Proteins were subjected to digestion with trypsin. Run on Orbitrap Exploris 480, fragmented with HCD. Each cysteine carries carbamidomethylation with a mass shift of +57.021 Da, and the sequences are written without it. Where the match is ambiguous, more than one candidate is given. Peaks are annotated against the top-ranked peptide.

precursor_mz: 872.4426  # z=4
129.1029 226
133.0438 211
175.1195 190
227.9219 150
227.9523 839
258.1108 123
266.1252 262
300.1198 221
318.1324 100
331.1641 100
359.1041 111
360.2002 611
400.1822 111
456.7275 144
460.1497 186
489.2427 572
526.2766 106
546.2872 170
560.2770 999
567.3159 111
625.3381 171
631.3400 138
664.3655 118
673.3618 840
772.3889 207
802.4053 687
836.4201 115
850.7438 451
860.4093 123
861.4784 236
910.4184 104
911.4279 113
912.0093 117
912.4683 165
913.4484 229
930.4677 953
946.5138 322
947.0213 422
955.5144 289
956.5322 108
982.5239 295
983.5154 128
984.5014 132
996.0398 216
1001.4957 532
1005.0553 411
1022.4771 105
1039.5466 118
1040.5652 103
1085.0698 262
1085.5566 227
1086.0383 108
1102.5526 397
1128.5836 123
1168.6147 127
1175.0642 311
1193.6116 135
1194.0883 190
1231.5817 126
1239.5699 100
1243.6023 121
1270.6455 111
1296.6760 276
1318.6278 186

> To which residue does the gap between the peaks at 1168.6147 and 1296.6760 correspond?
The gap comes to 128.0613. The residue that fits is glutamine (Q), residue mass 128.0586.

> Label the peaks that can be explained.
175.1195 -> y1, 360.2002 -> y3, 489.2427 -> y4, 560.2770 -> y5, 673.3618 -> y6, 802.4053 -> y7, 930.4677 -> y8, 1001.4957 -> y9, 1102.5526 -> y10, 1231.5817 -> y11, 1318.6278 -> y12, 331.1641 -> b4, 546.2872 -> b6, 772.3889 -> b8, 982.5239 -> b10, 1168.6147 -> b12, 1296.6760 -> b13, 861.4784 -> b17++, 912.0093 -> b18++, 955.5144 -> b19++, 1005.0553 -> b20++, 1085.0698 -> b21++, 1128.5836 -> b22++, 912.4683 -> y8-H2O, 913.4484 -> y8-NH3, 456.7275 -> y8-H2O++, 400.1822 -> b5-H2O, 625.3381 -> b7-H2O, 526.2766 -> b11-H2O++, 946.5138 -> b19-H2O++, 996.0398 -> b20-H2O++, 1270.6455 -> b25-NH3++, 258.1108 -> int QE, 300.1198 -> int SET-H2O, 318.1324 -> int SET, 133.0438 -> C(cam) immonium, 947.0213 -> b19-H2O++ 13C

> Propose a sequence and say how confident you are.
ASATSKPEPISVQKPTVTSVCSETAQELAEGQR, 99%

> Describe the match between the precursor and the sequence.
Calculated m/z: 872.4400; error: +3.0 ppm.

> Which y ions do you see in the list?
y1, y3, y4, y5, y6, y7, y8, y9, y10, y11 and y12.